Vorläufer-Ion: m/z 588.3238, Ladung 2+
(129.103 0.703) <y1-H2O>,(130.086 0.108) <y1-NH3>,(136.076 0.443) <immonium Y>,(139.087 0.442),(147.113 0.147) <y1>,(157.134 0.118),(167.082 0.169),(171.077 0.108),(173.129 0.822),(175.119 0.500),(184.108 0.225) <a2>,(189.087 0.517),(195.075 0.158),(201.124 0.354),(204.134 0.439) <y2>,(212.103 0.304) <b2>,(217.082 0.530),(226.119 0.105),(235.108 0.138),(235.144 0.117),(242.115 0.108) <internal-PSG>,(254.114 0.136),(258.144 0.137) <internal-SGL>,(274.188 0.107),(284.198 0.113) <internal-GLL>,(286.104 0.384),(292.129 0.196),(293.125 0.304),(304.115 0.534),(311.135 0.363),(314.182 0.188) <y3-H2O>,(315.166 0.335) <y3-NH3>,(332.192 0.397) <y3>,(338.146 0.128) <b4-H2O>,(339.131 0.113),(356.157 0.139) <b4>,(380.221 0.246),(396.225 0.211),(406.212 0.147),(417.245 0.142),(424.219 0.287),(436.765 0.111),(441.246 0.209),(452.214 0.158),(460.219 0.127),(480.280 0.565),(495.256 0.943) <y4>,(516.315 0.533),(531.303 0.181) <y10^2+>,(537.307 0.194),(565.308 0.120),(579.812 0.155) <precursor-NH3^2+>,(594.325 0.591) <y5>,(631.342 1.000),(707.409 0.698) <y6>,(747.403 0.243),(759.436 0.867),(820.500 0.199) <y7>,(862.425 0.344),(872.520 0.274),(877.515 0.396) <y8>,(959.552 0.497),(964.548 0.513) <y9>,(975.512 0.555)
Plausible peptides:
* (+57.02)-GPSGLLVYQGK (prob. 80%)
* none of these (prob. 20%)
Measured neutral mass: 1174.633 Da

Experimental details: Sampled organism(s): Homo sapiens. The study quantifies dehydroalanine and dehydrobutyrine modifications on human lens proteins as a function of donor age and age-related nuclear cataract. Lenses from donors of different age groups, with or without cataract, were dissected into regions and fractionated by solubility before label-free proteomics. Recorded for this sample: material: lens fiber cells; extract: urea-insoluble fraction. Protein cleavage by trypsin. The instrument in this experiment was Q Exactive; ions were fragmented by HCD.